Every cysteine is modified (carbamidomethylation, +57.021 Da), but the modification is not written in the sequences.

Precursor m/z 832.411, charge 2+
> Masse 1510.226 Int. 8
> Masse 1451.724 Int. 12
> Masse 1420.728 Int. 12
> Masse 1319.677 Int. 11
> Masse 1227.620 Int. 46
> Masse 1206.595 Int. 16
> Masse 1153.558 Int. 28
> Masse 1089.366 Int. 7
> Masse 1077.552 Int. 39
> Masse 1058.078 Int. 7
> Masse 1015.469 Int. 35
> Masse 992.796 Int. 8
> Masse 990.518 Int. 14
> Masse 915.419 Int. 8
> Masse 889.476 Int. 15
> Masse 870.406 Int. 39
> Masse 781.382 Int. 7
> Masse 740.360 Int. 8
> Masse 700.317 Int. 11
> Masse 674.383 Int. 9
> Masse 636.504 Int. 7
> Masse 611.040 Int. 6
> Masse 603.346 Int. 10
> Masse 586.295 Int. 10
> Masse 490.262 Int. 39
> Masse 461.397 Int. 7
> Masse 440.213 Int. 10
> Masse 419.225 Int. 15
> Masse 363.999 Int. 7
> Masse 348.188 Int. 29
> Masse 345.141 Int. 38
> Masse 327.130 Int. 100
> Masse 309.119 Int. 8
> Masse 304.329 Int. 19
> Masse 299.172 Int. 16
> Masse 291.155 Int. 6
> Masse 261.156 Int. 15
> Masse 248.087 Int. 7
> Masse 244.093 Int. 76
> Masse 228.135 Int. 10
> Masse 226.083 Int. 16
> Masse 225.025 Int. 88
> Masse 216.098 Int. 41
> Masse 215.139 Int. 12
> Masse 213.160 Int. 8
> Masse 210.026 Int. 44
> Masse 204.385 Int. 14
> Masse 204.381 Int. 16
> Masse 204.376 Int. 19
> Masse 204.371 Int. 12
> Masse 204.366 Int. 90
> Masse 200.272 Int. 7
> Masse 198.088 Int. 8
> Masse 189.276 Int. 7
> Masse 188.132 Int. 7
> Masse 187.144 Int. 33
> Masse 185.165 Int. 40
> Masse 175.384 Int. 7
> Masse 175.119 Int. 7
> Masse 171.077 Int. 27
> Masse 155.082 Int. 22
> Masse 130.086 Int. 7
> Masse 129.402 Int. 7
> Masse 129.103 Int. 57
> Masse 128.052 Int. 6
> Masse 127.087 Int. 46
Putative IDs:
1) NETLESTNTALAASNK | 0.99
Mods: none; Molecular formula: C67H114N20O29; Cleavages seen: 12 of 15; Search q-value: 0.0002; Residues the ladder does not order: N1-E2, N8-T9, N15-K16
Assigned peaks: 327.130 is b3-H2O | 244.093 is b2 | 129.103 is y1-H2O | 216.098 is a2 | 490.262 is y5 | 1077.552 is y11 | 345.141 is b3 | 348.188 is y3 | 226.083 is b2-H2O | 1206.595 is y12 | 419.225 is y4 | 261.156 is y2 | 889.476 is y9 | 990.518 is y10 | 1420.728 is y14 | 1319.677 is y13 | 603.346 is y6 | 440.213 is b4-H2O | 674.383 is y7 | 130.086 is y1-NH3

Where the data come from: Cleaved with trypsin. What were the spectra measured on? Q Exactive.